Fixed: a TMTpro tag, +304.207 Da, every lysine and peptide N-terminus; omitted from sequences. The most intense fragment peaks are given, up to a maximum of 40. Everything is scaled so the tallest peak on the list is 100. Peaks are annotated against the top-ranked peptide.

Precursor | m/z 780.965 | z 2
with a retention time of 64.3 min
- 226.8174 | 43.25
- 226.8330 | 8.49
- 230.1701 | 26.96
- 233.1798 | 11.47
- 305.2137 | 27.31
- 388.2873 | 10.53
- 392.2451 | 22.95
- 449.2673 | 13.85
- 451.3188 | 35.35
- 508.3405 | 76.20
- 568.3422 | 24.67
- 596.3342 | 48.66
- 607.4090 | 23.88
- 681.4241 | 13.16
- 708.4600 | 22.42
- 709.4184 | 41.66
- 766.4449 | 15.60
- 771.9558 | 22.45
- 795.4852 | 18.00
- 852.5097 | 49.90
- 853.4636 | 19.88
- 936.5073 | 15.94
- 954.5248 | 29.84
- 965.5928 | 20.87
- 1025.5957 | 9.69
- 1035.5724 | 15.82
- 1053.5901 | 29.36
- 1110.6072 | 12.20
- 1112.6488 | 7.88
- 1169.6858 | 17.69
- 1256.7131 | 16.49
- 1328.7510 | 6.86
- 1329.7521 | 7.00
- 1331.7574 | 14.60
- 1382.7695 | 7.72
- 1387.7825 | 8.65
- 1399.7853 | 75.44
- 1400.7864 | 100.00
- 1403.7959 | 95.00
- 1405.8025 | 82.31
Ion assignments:
whole tag: 305.2137
b1: 392.2451
b2: 449.2673
y1: 451.3188
y2: 508.3405
a3: 568.3422
b3: 596.3342
y3: 607.4090
a4: 681.4241
y4: 708.4600
b4: 709.4184
b5: 766.4449
precursor-H2O(2+): 771.9558
y5: 795.4852
y6: 852.5097
b6: 853.4636
b7-H2O: 936.5073
b7: 954.5248
y7: 965.5928
a8: 1025.5957
b8-H2O: 1035.5724
b8: 1053.5901
b9: 1110.6072
y9: 1169.6858
Shortlist:
  SGFLGSTVGK, probability 99%
Elemental formula: C58[13C]14H119N13[15N]4O20
Explained intensity: 55%
Bonds covered: 9 of 9
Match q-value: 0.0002
Precursor neutral mass: 1559.915 Da

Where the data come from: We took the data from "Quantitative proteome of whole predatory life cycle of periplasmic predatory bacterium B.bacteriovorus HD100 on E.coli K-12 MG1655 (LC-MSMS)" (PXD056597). In terms of species, the sample is from Bdellovibrio bacteriovorus HD100. Proteins were digested with trypsin. Instrument: Orbitrap Fusion Lumos.